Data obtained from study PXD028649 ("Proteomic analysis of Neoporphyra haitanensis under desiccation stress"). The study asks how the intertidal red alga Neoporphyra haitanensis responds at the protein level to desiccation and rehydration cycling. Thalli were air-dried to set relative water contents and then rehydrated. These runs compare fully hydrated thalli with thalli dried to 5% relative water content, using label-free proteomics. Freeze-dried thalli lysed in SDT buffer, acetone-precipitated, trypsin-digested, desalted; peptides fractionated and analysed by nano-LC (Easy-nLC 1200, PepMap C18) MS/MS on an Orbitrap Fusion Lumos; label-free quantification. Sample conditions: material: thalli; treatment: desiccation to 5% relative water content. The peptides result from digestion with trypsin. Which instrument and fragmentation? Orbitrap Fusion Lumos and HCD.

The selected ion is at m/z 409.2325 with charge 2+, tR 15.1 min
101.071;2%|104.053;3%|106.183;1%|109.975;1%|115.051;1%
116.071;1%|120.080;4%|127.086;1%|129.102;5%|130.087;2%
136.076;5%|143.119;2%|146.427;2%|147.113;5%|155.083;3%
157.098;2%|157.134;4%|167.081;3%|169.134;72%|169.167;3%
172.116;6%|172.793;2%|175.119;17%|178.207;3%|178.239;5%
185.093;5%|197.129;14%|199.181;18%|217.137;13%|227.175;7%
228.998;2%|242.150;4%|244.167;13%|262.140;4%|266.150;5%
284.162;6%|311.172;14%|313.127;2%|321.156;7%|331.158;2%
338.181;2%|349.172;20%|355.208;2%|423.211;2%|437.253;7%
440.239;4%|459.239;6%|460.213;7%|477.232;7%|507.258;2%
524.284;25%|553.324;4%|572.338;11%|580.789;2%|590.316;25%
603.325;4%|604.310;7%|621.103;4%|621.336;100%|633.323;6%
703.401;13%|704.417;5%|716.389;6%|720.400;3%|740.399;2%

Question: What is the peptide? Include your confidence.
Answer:
#1 PVPSVYR (confident, 99%)

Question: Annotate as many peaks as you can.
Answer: y5 at 621.336, a2 at 169.134, y4 at 524.284, y1 at 175.119, b2 at 197.129, y5++ at 311.172, y5-NH3 at 604.310, y2-NH3 at 321.156, y3 at 437.253, int. VPS at 284.162, int. PS at 185.093, Y immonium at 136.076, int. VPS-H2O at 266.150, y5-H2O at 603.325, y6 at 720.400, int. PS-H2O at 167.081, y2 at 338.181, y4-NH3 at 507.258, int. PS-CO at 157.098

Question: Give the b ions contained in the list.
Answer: b2.

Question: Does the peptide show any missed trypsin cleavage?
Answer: Zero missed sites.